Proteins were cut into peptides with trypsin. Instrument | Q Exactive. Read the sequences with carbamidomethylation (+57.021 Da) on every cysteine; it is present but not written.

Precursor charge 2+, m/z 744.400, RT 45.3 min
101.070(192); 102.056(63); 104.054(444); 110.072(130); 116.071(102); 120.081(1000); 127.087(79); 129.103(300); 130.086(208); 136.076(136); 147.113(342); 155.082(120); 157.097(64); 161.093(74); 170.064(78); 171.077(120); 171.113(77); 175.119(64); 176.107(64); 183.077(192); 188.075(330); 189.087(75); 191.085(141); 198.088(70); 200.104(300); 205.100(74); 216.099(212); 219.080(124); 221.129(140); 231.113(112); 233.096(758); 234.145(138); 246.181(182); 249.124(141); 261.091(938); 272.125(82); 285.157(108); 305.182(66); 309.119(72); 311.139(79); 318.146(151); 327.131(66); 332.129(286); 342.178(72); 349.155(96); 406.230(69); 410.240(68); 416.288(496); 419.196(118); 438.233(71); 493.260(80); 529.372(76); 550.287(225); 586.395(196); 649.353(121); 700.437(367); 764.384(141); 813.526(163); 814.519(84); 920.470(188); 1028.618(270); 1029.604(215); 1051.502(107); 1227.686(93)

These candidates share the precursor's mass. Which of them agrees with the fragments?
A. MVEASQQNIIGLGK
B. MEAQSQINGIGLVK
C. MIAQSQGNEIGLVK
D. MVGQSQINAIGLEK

B
Matched b and y ions per candidate: 2 for A, 10 for B, 4 for C and 2 for D.

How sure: near certain
Identified fragments: 102.056 is imm(E), 104.054 is imm(M), 129.103 is y1-H2O, 130.086 is y1-NH3, 147.113 is y1, 171.113 is int. GI, 198.088 is int. QS-H2O, 200.104 is int. AQ, 216.099 is int. QS, 233.096 is a2, 246.181 is y2, 261.091 is b2, 285.157 is int. ING, 332.129 is b3, 342.178 is int. NGIG, 416.288 is y4, 529.372 is y5, 586.395 is y6, 700.437 is y7, 813.526 is y8, 1028.618 is y10
Further peaks fit a co-eluting peptide: STFTMGVDVGSTASK (2+), giving 189.087 is b2, 234.145 is y2, 305.182 is y3, 406.230 is y4, 493.260 is y5, 550.287 is y6, 649.353 is y7, 764.384 is y8, 920.470 is y10